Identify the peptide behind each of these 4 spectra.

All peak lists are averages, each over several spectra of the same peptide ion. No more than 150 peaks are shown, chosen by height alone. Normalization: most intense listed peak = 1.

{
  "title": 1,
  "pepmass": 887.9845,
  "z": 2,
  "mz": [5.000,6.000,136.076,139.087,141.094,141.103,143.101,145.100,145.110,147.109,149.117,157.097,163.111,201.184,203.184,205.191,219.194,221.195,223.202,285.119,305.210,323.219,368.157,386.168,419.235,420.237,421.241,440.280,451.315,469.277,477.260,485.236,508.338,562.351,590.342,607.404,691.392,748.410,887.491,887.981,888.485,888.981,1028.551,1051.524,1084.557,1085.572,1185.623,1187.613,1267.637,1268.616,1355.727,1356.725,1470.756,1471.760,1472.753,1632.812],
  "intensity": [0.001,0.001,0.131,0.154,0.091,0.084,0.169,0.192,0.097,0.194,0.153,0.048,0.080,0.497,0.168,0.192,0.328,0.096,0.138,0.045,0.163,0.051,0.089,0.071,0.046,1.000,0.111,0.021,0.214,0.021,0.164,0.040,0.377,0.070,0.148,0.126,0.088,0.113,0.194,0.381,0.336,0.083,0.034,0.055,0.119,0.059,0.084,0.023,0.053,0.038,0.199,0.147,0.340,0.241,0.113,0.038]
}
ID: (itraq8)-N(deam)GITGPC(cam)YVGK(itraq8)
Est. probability: 99%
PTMs: an iTRAQ 8-plex tag on the N-terminus, deamidation on N1, carbamidomethylation on C7 and an iTRAQ 8-plex tag on K11
Bond coverage: 8 of 10
Assignments: 420.237 -> b1, 887.981 -> precursor++, 508.338 -> y2, 888.485 -> precursor++ isotope, 451.315 -> y1, 1355.727 -> y10, 477.260 -> b2, 305.210 -> whole tag, 590.342 -> b3, 1356.725 -> y10 isotope, 136.076 -> immonium Y, 607.404 -> y3, 1084.557 -> y7, 748.410 -> b5, 421.241 -> b1 isotope, 691.392 -> b4, 1185.623 -> y8, 888.981 -> precursor++ 2nd isotope, 562.351 -> a3, 1085.572 -> y7 isotope, 1267.637 -> b9, 157.097 -> internal VG

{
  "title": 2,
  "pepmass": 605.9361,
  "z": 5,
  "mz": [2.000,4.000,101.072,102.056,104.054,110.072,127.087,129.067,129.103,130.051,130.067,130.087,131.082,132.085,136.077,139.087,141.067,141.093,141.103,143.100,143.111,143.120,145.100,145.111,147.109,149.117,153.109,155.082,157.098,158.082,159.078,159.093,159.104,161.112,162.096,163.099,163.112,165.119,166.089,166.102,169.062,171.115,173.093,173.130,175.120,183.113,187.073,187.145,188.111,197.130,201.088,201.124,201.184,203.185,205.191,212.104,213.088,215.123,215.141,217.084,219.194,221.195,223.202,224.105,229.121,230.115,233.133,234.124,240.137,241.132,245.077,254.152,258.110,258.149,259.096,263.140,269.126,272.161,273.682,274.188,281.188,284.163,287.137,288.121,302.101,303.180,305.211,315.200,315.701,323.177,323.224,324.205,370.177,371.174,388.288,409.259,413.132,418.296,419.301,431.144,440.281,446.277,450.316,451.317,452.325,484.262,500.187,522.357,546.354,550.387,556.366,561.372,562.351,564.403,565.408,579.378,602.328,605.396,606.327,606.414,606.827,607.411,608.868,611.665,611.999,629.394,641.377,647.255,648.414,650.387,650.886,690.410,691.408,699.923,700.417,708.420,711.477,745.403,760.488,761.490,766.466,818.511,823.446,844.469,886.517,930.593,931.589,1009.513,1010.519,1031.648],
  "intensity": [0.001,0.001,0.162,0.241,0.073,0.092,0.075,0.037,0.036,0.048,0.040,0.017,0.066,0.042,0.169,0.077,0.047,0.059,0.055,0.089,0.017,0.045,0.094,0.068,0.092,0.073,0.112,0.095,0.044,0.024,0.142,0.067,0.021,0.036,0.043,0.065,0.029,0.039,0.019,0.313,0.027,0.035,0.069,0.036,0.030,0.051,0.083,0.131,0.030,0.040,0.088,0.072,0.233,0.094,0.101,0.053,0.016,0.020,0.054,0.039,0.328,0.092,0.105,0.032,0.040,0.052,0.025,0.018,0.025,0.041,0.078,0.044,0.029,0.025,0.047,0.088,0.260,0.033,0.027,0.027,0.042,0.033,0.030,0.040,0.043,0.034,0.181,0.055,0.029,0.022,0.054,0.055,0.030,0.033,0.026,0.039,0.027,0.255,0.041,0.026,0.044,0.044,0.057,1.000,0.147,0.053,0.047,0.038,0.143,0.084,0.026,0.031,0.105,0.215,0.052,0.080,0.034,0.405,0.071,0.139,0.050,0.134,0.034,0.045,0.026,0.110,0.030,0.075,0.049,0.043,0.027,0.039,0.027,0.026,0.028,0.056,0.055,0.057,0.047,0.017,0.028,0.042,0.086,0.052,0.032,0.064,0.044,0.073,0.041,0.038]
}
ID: (itraq8)-LQTLGLTQGTVVTISAEGEDEQK(itraq8)
Est. probability: 90%
PTMs: an iTRAQ 8-plex tag on the N-terminus and an iTRAQ 8-plex tag on K23
Bond coverage: 10 of 22
Assignments: 451.317 -> y1, 269.126 -> internal TQG-H2O, 418.296 -> b1, 102.056 -> immonium E, 305.211 -> whole tag, 101.072 -> immonium Q, 452.325 -> y1 isotope, 546.354 -> b2, 629.394 -> b3-H2O, 562.351 -> y2-NH3, 823.446 -> y4, 579.378 -> y2, 1009.513 -> y6, 930.593 -> b6, 708.420 -> y3, 760.488 -> b4, 931.589 -> b6 isotope, 254.152 -> internal TLG-H2O, 302.101 -> internal GED, 419.301 -> b1 isotope, 1010.519 -> y6 isotope, 288.121 -> internal SAE, 690.410 -> y3-H2O, 1031.648 -> b7, 602.328 -> precursor-H2O^5, 272.161 -> internal TLG, 561.372 -> y2-H2O, 287.137 -> internal TQG, 258.110 -> internal AEG, 691.408 -> y3-H2O isotope, 431.144 -> internal EGED, 240.137 -> internal GTV-H2O, 258.149 -> internal GTV, 761.490 -> b4 isotope

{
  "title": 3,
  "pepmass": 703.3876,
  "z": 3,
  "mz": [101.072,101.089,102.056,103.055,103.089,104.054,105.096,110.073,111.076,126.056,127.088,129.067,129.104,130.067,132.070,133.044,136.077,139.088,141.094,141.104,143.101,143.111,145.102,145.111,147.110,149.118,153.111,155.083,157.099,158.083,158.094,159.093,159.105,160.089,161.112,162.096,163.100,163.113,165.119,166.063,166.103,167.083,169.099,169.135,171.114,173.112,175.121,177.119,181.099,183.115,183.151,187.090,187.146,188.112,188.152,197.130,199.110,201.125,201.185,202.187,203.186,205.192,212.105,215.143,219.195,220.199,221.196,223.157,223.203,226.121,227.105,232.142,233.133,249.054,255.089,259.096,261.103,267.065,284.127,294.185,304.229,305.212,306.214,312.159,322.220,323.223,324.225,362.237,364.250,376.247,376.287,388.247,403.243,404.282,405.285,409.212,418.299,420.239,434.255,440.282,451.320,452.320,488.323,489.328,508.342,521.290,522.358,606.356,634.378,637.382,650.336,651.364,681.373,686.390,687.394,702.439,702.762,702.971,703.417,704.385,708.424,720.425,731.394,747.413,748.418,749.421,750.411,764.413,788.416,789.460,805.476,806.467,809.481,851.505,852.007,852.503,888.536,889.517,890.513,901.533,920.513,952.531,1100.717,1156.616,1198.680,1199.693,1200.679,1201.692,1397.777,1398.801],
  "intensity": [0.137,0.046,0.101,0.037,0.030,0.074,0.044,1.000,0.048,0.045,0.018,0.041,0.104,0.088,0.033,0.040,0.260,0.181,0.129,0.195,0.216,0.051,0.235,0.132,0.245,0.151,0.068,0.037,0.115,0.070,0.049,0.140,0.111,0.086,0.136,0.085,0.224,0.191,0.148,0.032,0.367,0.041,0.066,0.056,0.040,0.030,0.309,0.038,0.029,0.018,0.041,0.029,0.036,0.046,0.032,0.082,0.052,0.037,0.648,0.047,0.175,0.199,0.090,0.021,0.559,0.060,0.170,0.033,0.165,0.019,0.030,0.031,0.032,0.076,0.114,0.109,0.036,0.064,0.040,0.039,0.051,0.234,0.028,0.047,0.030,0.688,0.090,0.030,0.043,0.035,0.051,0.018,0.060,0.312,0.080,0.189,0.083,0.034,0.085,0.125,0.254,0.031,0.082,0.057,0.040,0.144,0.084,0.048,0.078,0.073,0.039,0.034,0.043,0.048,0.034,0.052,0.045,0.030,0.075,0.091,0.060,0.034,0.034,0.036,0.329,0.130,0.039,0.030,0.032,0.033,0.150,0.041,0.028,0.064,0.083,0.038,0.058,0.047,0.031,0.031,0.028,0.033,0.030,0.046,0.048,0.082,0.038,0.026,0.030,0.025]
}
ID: (itraq8)-TDLNPPVDFPADAK(itraq8)
Est. probability: 90%
PTMs: an iTRAQ 8-plex tag on the N-terminus and an iTRAQ 8-plex tag on K14
Bond coverage: 9 of 13
Assignments: 748.418 -> b4, 451.320 -> y1, 305.212 -> whole tag, 805.476 -> y5, 521.290 -> b2, 749.421 -> b4 isotope, 522.358 -> y2, 634.378 -> b3, 637.382 -> y3, 403.243 -> y5++, 708.424 -> y4, 1156.616 -> b8, 806.467 -> y5 isotope, 720.425 -> a4, 731.394 -> b4-NH3, 452.320 -> y1 isotope, 306.214 -> whole tag isotope

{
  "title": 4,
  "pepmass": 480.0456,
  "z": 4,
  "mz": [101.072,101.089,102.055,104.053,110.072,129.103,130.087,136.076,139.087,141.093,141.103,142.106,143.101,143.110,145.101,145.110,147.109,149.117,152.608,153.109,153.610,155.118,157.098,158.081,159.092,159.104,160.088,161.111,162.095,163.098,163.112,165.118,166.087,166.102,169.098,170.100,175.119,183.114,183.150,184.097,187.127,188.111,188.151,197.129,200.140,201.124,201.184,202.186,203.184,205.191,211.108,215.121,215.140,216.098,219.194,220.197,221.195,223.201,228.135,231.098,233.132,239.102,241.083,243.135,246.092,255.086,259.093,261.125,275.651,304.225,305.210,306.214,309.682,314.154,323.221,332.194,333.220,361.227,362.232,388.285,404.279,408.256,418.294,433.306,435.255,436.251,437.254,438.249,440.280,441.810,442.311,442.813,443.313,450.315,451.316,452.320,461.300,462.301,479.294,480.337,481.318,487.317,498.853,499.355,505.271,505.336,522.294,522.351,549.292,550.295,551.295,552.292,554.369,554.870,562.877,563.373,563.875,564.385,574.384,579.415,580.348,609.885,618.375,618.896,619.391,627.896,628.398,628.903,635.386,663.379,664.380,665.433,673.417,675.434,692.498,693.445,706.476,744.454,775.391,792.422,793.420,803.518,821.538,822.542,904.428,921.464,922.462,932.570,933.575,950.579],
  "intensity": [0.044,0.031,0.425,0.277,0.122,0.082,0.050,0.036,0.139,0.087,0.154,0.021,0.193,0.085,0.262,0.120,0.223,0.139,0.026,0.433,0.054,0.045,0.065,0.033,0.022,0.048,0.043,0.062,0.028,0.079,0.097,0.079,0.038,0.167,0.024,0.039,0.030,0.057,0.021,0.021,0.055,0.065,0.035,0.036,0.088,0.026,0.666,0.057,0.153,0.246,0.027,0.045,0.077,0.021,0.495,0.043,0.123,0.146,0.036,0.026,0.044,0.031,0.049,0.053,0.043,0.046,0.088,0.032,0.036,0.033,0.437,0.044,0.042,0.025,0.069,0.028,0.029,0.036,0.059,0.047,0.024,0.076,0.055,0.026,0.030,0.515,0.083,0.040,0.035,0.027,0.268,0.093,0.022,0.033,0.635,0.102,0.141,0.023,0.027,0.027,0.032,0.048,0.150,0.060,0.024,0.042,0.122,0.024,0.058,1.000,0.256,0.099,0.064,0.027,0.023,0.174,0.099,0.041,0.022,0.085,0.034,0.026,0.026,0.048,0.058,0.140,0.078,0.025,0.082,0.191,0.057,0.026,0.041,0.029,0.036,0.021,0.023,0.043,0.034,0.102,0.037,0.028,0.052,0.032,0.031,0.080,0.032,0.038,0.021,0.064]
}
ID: (itraq8)-MNIEELK(itraq8)K(itraq8)
Est. probability: 99%
PTMs: an iTRAQ 8-plex tag on the N-terminus, an iTRAQ 8-plex tag on K7 and an iTRAQ 8-plex tag on K8
Bond coverage: 7 of 7
Assignments: 550.295 -> b2, 451.316 -> y1, 436.251 -> b1, 305.210 -> whole tag, 102.055 -> immonium E, 104.053 -> immonium M, 442.311 -> y2++, 551.295 -> b2 isotope, 663.379 -> b3, 563.373 -> y4++, 498.853 -> y3++, 627.896 -> y5++, 452.320 -> y1 isotope, 792.422 -> b4, 563.875 -> y4++ isotope, 552.292 -> b2 2nd isotope, 442.813 -> y2++ isotope, 437.254 -> b1 isotope, 635.386 -> a3, 921.464 -> b5, 628.398 -> y5++ isotope, 408.256 -> a1, 554.369 -> y4-H2O++, 499.355 -> y3++ isotope, 619.391 -> y5-H2O++ isotope, 664.380 -> b3 isotope, 618.896 -> y5-H2O++, 306.214 -> whole tag isotope, 564.385 -> y4++ 2nd isotope, 793.420 -> b4 isotope, 775.391 -> b4-NH3, 922.462 -> b5 isotope, 904.428 -> b5-NH3, 675.434 -> y6-H2O++, 554.870 -> y4-H2O++ isotope, 433.306 -> y1-H2O, 628.903 -> y5++ 2nd isotope, 443.313 -> y2++ 2nd isotope

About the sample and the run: Sample source (organism): Escherichia coli. Fragmented using HCD.